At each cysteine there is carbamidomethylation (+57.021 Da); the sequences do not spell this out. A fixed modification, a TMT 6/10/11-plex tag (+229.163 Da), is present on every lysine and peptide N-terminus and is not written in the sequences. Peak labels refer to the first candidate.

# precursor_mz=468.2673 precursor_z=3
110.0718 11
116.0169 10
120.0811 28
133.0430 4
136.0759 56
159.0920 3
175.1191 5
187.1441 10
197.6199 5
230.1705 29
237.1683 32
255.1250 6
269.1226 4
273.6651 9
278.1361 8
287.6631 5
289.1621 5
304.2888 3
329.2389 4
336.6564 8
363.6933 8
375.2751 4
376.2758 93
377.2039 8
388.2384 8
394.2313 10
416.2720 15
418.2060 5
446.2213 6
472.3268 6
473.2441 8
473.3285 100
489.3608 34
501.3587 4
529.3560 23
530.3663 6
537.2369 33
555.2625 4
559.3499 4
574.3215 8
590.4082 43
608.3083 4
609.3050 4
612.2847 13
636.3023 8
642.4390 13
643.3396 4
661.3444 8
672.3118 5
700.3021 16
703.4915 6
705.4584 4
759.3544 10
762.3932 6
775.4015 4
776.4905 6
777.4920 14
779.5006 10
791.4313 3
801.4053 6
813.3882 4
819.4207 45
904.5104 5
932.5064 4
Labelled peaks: 376.2758 [y1] | 489.3608 [y2] | 590.4082 [y3] | 703.4915 [y4] | 377.2039 [b1] | 537.2369 [b2] | 700.3021 [b3] | 813.3882 [b4] | 636.3023 [b3-CH4SO] | 672.3118 [a3] | 133.0430 [imm. C(cam)] | 136.0759 [imm. Y] | 230.1705 [tag ion]
Best match: M[Oxidation]CYLTIK
Estimated probability: 0.99
Elemental formula: C57[13C]8H109N11[15N]2O16S2
Calculated monoisotopic mass: 1401.7766 Da
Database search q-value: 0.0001
Neutral mass: 1401.780 Da
Order not fixed by the main ion series: none

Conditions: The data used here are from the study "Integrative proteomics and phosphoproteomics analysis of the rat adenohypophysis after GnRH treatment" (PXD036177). The sample derives from Rattus norvegicus. Conditions of this sample: material: adenohypophysis; multiplexed conditions: negative control and GnRH (gonadorelin) treated. The proteins were cleaved with trypsin. Instrument and fragmentation method: Q Exactive HF, HCD.